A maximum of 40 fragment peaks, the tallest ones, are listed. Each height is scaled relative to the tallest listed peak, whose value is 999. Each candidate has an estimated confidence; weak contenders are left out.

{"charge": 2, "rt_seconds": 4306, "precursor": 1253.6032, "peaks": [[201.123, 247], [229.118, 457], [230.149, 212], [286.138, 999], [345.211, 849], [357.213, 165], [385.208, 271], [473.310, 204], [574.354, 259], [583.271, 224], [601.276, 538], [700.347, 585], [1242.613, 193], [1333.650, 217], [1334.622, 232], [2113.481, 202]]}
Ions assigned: a2+ at 201.123 | b2+ at 229.118 | y2-H2O+ at 230.149 | b3+ at 286.138 | y3+ at 345.211 | a4+ at 357.213 | b4+ at 385.208 | y4+ at 473.310 | y5+ at 574.354 | b6-H2O+ at 583.271 | b6+ at 601.276 | b7+ at 700.347 | y11+ at 1333.650
Hits:
#1 DLGVTDVLC[Carbamidomethyl]EAC[Carbamidomethyl]DQLGWTKPTK (strong)
Elemental formula: C107H172N28O37S2 | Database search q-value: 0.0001 | Source protein: Probable ATP-dependent RNA helicase DDX47 (DDX47, Q9H0S4) | Protein positions: 28-49 | Observed mass: 2505.192 Da | Order not fixed by the main ion series: D1-L2, T5-D6, L8-A11, C12-W17, P20-K22

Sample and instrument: This sample is of Homo sapiens origin. Experimental condition: strain: HEK293T; material: nuclear extract pull-down; extract: mononucleosome pull-down, in-gel digest; bait: H2AK119ub1 mononucleosome and unmodified H2A mononucleosome mixed. For digestion, trypsin was used. Acquisition details: instrument Q Exactive, fragmentation HCD.